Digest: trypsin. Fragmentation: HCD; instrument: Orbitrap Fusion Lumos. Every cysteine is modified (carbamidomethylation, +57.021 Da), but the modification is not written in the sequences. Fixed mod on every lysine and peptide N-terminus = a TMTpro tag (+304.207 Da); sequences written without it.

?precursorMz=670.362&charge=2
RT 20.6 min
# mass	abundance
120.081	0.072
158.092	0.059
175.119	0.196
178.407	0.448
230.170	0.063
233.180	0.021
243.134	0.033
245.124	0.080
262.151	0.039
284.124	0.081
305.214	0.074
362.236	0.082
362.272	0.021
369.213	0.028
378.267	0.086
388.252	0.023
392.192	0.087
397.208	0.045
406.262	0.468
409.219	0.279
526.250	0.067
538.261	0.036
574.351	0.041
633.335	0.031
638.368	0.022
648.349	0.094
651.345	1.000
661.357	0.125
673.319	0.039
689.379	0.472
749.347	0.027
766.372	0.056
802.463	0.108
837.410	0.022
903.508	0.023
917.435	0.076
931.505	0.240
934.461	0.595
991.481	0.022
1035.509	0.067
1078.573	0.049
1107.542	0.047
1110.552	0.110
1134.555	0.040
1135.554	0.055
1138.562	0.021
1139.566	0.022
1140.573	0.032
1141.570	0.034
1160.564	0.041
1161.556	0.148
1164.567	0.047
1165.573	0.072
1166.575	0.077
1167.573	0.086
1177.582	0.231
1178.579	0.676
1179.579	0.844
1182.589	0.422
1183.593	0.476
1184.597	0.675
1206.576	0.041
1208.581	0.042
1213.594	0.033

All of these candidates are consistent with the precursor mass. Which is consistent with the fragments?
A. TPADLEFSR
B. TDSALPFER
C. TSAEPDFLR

TPADLEFSR, candidate A. The number of matched b and y ions is 14 for A, 4 for B and 3 for C.

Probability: 99%
Labelled peaks:
ion	m/z
y1	175.119
y2	262.151
y3	409.219
y4	538.261
y5	651.345
y6	766.372
y7	837.410
y8	934.461
b1	406.262
b3	574.351
b4	689.379
b5	802.463
b6	931.505
b7	1078.573
y1-NH3	158.092
y2-NH3	245.124
y3-NH3	392.192
y5-H2O	633.335
y6-NH3	749.347
y8-NH3	917.435
a1	378.267
a6	903.508
parent-H2O^2	661.357
LE internal	243.134
PAD internal	284.124
PADL internal	397.208
PADLE internal	526.250
PADLEF internal	673.319
immonium F	120.081
cleaved tag	305.214